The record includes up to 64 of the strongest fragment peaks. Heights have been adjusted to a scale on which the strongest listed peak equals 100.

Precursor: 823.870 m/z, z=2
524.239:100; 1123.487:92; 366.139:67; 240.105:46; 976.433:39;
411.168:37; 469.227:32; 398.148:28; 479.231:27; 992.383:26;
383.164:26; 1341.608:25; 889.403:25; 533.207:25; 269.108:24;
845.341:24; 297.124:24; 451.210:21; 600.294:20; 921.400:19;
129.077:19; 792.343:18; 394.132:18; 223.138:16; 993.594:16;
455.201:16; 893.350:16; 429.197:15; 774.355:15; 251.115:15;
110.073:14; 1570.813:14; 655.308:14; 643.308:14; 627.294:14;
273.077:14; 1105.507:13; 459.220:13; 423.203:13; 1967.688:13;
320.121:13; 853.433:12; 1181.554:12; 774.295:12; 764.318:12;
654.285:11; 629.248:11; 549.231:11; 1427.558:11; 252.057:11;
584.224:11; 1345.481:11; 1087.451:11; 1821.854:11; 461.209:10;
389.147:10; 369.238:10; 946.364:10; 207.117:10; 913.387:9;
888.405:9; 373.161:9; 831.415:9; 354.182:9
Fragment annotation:
469.227	y4
600.294	y5
889.403	y8
976.433	y9
1123.487	y10
240.105	b2
297.124	b3
411.168	b4
524.239	b5
1105.507	y10-H2O
394.132	b4-NH3
654.285	b6-NH3
1427.558	b13-NH3
451.210	int IFSC
110.073	immonium H
Leading candidate: (pyro)-QQGNIFSCSVMHEAL
ID confidence: confident
Next best: none
Calculated monoisotopic mass: 1645.7229 Da
Protein: Immunoglobulin heavy constant gamma 3 (IGHG3, P01860)

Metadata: The sample is from Homo sapiens. Experimental condition: run type: fraction series; strain: IHW09052; material: HLA-homozygous B lymphoblastoid cells; medium: RPMI with 15% fetal bovine serum and sodium pyruvate; extract: HLA-DQ-bound peptides (SPVL3 antibody affinity eluate); fraction: RP-HPLC fraction 25. Which protease was used? None; the peptides were measured undigested. MS/MS acquired on TripleTOF 5600.